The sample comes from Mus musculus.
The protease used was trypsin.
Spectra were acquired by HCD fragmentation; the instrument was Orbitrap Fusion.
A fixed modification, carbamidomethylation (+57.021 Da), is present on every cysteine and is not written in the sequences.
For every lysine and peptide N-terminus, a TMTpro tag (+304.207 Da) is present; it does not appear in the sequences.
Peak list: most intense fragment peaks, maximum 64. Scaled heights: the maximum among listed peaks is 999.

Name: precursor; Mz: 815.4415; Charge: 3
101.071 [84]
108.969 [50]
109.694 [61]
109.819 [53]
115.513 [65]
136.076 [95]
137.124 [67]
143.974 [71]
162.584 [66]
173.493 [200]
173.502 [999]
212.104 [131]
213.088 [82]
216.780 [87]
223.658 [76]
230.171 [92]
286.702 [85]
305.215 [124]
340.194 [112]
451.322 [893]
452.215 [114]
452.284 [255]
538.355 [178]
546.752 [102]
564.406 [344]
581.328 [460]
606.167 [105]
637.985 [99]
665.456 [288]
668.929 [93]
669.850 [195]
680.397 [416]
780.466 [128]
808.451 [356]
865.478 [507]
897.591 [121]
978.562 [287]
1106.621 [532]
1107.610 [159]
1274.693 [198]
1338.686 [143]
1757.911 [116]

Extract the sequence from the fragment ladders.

Precursor record: m/z 815.4415 | charge 3+ | neutral mass 2443.303 Da.

y series, read from the C-terminus, starting from water plus a proton (19.018):
y1 451.322: +432.304 = K(+304.21)
y2 564.406: +113.084 = L/I
y3 665.456: +101.050 = T
y(n) 1338.686: +673.230 = unidentified residues
From the last y ion up to MH+: 1105.62 = unidentified residues

Here is the b series, read from the N-terminus and starting from a proton (1.007):
b1 452.284: +451.277 = F with the terminal +304.21
b2 581.328: +129.044 = E
b3 680.397: +99.069 = V
b4 808.451: +128.054 = Q
b5 865.478: +57.027 = G
b6 978.562: +113.084 = L/I
b7 1106.621: +128.059 = Q

Partial sequence: FEVQGLQ[673.230 Da]TLK. Read L as L or I.

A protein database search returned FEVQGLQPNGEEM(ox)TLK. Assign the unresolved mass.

673.230 Da is PNGEEM(ox), whose residues add up to 673.238.
The peptide's calculated mass is 2443.291 Da.

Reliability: 99%
Fragment annotation: 101.071 Q immonium | 212.104 int PN | 305.215 tag ion | 451.322 y1 | 452.284 b1 | 564.406 y2 | 581.328 b2 | 665.456 y3 | 669.850 y9 2+ | 680.397 b3 | 780.466 a4 | 808.451 b4 | 865.478 b5 | 978.562 b6 | 1106.621 b7 | 1274.693 y9-CH4SO | 1338.686 y9